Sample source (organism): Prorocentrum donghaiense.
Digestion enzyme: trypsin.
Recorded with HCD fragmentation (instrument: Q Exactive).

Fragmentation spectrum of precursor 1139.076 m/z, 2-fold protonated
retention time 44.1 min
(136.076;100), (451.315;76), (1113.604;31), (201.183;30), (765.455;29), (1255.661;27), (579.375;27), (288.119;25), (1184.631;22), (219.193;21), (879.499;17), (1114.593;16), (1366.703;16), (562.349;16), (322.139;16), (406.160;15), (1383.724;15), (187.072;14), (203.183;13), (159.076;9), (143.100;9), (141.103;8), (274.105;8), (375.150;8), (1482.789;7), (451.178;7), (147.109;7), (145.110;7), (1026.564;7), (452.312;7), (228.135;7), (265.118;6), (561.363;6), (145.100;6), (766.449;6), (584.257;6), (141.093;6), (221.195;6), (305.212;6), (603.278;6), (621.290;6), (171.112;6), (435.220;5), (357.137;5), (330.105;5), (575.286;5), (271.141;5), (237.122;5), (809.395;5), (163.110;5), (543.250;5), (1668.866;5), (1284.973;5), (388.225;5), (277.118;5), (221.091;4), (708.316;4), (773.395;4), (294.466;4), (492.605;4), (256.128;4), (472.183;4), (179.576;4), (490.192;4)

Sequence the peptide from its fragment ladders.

Precursor m/z 1139.076 at 2+ works out to 2276.137 Da neutral mass.

y series, C-terminal residue first, counted from water plus a proton (19.018):
y1 451.315: +432.297 = K(+304.21)
y2 579.375: +128.060 = Q
y3 765.455: +186.080 = W
y4 879.499: +114.044 = N
y5 1026.564: +147.065 = F
y6 1113.604: +87.040 = S
y7 1184.631: +71.027 = A
y8 1255.661: +71.030 = A
y9 1383.724: +128.063 = Q
y10 1482.789: +99.065 = V
Last y -> MH+ (whole peptide): 794.36 = an open gap

b series | from N-terminus | start H+ (1.007):
b2 171.112: +170.105 = tentatively A + V, or G + L/I, order unknown
b4 435.220: +264.108 = tentatively T + Y, order unknown
b? 621.290: +186.070 = tentatively W, or A + D, or E + G, order unknown
b? 708.316: +87.026 = S

Joining the ladders at b 708.316 and y 1482.789: 87.05 = S

The steps fix (170.105 Da)(264.108 Da)(186.070 Da)SSVQAASFNWQK(itraq8), where a mass stands for residues that they leave open.

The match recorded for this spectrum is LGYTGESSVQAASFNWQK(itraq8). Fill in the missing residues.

170.105 Da is LG, whose residues add up to 170.106.
264.108 Da is YT, whose residues add up to 264.111.
186.070 Da is GE, whose residues add up to 186.064.
Total: 2276.138 Da calculated, 2276.137 Da from the precursor.

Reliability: 0.99
Fragment ions: y1 (451.32); y2 (579.38); y3 (765.46); y4 (879.50); y5 (1026.56); y6 (1113.60); y7 (1184.63); y8 (1255.66); y9 (1383.72); y10 (1482.79); b2 (171.11); b4 (435.22); b6 (621.29); b7 (708.32); y2-H2O (561.36); y2-NH3 (562.35); y9-NH3 (1366.70); b6-H2O (603.28); int(TG) (159.08); int(GE) (187.07); int(GY) (221.09); int(VQ) (228.14); int(YT-CO) (237.12); int(YT) (265.12); int(QAA) (271.14); int(GES) (274.11); int(TGE) (288.12); int(GYT) (322.14); int(TGES) (375.15); int(YTGE) (451.18); imm. Y (136.08); intact tag (305.21)